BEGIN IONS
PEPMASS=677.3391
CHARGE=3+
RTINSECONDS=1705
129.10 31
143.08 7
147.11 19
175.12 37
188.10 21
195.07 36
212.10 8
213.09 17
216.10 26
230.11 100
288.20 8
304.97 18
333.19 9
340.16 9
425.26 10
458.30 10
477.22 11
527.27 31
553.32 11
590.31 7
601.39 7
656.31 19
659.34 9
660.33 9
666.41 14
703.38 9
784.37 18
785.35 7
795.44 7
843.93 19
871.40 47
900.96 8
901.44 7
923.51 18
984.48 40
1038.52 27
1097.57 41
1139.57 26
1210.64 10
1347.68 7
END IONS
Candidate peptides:
1) TQNPQNHLLLSQEGHSAR (99%)
Modifications: none; Formula: C84H136N30O29; Calculated monoisotopic mass: 2029.0089 Da; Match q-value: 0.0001; Species: Mus musculus
Annotation:
175.12 → y_1
188.10 → SQ-CO internal
212.10 → b_2-H2O
213.09 → b_2-NH3
216.10 → SQ internal
230.11 → b_2
333.19 → y_3
340.16 → QNP internal
477.22 → PQNH internal
527.27 → y_5
656.31 → y_6
703.38 → PQNHLL internal
784.37 → y_7
843.93 → y_15++
871.40 → y_8
900.96 → y_16++
984.48 → y_9
1097.57 → y_10
1210.64 → y_11

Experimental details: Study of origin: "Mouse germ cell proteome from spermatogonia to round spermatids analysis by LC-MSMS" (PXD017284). The sample was sourced from Mus musculus. Sample conditions: material: male germ cells; fraction: fraction 2. The digest was prepared with trypsin. These are HCD spectra acquired on Q Exactive HF.